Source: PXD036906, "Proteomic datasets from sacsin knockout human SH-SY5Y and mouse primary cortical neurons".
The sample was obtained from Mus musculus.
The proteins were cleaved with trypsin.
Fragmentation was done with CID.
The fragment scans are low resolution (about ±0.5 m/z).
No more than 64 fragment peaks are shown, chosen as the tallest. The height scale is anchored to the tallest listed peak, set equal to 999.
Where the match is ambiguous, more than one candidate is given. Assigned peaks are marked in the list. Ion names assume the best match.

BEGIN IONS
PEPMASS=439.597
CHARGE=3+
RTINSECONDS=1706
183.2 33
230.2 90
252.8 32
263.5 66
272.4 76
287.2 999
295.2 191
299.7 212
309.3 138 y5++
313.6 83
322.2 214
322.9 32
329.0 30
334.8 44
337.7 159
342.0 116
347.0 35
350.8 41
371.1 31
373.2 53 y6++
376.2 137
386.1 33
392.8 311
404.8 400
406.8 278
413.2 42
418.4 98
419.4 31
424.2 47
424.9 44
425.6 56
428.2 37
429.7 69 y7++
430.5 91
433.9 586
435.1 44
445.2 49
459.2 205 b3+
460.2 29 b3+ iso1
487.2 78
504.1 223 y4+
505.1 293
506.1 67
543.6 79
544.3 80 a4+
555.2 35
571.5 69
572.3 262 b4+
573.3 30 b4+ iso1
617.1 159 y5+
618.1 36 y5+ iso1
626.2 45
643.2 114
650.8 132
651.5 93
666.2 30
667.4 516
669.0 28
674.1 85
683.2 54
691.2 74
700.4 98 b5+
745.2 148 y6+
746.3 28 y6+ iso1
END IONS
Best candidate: (+229.16)-AGTLQLTVER
Confidence: 0.85
Mods: a TMT 6/10/11-plex tag on the N-terminus
Molecular formula: C54[13C]4H102N15[15N]O18
Calculated monoisotopic mass: 1315.7663 Da
Backbone bonds with an ion: 4 of 9
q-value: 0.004
Protein: Rootletin (Crocc, Q8CJ40)
Protein positions: 1693-1702